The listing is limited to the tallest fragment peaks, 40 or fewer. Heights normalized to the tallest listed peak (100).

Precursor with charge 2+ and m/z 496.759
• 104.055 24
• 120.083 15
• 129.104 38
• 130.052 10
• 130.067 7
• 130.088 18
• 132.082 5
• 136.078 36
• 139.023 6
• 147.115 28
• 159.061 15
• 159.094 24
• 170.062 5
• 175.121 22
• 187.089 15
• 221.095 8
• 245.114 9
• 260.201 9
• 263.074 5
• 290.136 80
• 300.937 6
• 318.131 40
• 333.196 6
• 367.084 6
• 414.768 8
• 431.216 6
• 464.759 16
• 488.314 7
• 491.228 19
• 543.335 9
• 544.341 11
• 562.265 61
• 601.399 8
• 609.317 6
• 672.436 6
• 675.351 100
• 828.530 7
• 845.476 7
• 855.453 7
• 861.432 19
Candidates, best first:
* M(ox)DEIEVIK - probable
Monoisotopic mass: 991.4896 Da; Bond coverage: 6 of 7; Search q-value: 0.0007
Peak identities: y1 at 147.115, y2 at 260.201, y4 at 488.314, y5 at 601.399, y7 at 845.476, b2 at 263.074, y1-H2O at 129.104, y1-NH3 at 130.088, prec-CH4SO²⁺ at 464.759, imm(M) at 104.055
Likely interfering peptide: MWLASNDR (2+, m/z 496.74): y1 at 175.121, b2 at 318.131, b3 at 431.216, y4 at 491.228, y5 at 562.265, y6 at 675.351, y7 at 861.432

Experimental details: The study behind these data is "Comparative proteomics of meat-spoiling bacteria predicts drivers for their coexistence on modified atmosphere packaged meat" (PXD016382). The sample: material: bacterial cells; medium: meat simulation medium; time: exponential growth phase. The proteins were cleaved with trypsin. Acquired on Q Exactive HF-X with HCD.